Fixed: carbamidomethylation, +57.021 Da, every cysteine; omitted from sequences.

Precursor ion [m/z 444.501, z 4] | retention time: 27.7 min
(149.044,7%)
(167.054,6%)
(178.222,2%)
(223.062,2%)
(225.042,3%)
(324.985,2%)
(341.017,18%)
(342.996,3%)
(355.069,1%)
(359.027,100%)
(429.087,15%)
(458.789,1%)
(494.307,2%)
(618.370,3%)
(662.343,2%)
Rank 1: ANTTAESLAGLKPAFRK
Estimated probability: 0.60
Fragment ions:
y(8)++ 458.789
y(9)++ 494.307
y(5) 618.370

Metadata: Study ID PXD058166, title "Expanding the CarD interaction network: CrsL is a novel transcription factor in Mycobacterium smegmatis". Organism of origin: Mycolicibacterium smegmatis. Conditions of this sample: material: cells; genotype: ApeB-FLAG; treatment: anhydrotetracycline induction; dose: 10 ng/mL anhydrotetracycline; time: stationary phase (24 h); medium: Middlebrook 7H9 with 0.2% glycerol and 0.05% Tween 80; extract: anti-FLAG immunoprecipitation eluate. Digestion enzyme: trypsin. Instrument: Orbitrap Fusion Lumos, HCD.